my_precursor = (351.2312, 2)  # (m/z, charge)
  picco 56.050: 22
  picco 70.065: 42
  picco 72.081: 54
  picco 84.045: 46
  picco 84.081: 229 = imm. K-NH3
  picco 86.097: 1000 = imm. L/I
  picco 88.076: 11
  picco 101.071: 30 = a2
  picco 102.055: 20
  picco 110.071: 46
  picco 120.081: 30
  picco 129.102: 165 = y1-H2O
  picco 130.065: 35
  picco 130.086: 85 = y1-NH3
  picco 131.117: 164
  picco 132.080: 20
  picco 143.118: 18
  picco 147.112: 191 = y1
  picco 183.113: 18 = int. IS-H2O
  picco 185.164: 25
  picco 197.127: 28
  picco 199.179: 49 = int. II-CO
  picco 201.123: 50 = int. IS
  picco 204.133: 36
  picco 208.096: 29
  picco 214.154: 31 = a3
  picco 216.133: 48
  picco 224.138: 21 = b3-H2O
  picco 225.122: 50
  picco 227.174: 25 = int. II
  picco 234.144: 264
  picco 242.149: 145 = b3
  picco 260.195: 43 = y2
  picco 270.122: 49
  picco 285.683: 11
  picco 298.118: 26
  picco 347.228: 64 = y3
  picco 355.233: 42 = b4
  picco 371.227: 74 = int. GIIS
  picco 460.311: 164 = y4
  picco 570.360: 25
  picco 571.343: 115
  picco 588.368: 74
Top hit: AGIISIK [90%]
Elemental formula: C32H60N8O9; Monoisotopic mass: 700.4483 Da; Mass error: -0.7 ppm; Explained intensity: 65%; Backbone bonds with an ion: 4 of 6; Source protein: Uncharacterized protein YGR053C (YGR053C, P53234); Organism: Saccharomyces cerevisiae; Stretches of unproven order: A1-I3

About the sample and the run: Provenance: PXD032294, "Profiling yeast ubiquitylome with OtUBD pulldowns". Sample: Saccharomyces cerevisiae. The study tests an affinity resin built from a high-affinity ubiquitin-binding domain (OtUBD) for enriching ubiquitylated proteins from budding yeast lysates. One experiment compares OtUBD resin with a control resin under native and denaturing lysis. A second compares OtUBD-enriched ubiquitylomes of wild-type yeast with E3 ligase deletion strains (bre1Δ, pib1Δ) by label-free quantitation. Experimental condition: material: whole cell lysate, affinity pulldown eluate; medium: YPD; time: mid-exponential phase. Enzymatic digestion was performed using trypsin. The experiment used Q Exactive as its mass spectrometer.